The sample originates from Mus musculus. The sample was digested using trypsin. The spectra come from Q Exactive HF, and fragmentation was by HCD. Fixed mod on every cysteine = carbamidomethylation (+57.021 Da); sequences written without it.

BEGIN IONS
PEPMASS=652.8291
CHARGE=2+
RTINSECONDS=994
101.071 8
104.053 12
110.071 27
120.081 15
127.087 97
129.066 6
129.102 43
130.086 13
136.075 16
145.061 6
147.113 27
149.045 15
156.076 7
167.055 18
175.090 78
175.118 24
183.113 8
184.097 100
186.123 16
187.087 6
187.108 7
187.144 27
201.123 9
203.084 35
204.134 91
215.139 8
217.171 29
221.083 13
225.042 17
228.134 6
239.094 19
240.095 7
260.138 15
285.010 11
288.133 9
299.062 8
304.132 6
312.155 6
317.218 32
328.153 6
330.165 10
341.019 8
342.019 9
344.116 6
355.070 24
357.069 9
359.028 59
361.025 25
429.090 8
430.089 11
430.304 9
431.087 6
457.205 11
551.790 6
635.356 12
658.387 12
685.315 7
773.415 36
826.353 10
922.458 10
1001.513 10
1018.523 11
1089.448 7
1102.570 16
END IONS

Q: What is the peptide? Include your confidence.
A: {"AMTK(+100.02)DNNLLGK": "99%"}

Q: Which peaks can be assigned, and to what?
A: 204.134 (y2), 175.090 (a2), 129.102 (y1-H2O), 773.415 (y7), 203.084 (b2), 317.218 (y3), 147.113 (y1), 1102.570 (y9), 186.123 (y2-H2O), 130.086 (y1-NH3), 658.387 (y6), 104.053 (imm M), 457.205 (int. DNNL), 430.304 (y4), 187.108 (y2-NH3), 551.790 (y9++), 304.132 (b3)